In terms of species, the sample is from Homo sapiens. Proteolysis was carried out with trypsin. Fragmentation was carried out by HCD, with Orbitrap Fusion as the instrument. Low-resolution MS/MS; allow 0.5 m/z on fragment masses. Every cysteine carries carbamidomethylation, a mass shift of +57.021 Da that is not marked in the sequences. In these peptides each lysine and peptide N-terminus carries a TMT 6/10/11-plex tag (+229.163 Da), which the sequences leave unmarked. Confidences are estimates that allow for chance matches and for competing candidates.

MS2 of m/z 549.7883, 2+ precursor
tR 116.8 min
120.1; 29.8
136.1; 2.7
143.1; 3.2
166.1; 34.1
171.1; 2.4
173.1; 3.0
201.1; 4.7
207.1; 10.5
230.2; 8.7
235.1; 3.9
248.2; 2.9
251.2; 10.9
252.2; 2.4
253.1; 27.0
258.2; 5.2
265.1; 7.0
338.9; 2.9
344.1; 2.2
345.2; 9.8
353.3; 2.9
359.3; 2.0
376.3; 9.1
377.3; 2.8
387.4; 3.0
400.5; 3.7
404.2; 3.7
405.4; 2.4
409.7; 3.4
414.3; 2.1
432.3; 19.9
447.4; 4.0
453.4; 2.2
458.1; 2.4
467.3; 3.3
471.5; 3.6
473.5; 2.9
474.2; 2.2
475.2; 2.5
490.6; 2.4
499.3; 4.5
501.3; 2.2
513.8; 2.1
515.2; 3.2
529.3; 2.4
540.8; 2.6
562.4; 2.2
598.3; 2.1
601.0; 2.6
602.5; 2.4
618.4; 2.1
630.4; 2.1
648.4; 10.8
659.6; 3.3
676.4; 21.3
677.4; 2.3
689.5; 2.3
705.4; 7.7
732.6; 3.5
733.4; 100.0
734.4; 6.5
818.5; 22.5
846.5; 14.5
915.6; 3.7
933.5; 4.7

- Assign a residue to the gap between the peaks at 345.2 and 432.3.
  The step is 87.1; serine (S) has residue mass 87.0 and matches it.

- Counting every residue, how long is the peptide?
  It contains 8 residues.

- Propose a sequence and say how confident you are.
    DSPFGLSF, 99%

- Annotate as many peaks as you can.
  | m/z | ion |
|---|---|
| 120.1 | imm(F) |
| 166.1 | y1 |
| 235.1 | y2-H2O |
| 253.1 | y2 |
| 345.2 | b1 |
| 404.2 | a2 |
| 414.3 | b2-H2O |
| 432.3 | b2 |
| 501.3 | a3 |
| 529.3 | b3 |
| 648.4 | a4 |
| 676.4 | b4 |
| 677.4 | b4+i |
| 705.4 | a5 |
| 733.4 | b5 |
| 734.4 | b5+i |
| 818.5 | a6 |
| 846.5 | b6 |
| 915.6 | b7-H2O |
| 933.5 | b7 |

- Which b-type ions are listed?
  b1, b2, b3, b4, b5, b6 and b7.

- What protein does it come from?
  DNA repair protein XRCC1 (XRCC1, P18887), residues 139 to 146.

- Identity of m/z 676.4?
  Assignment for m/z 676.4: b4, i.e. the first 4 residues (DSPF), charge 1+.

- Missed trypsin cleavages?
  Missed cleavages: none.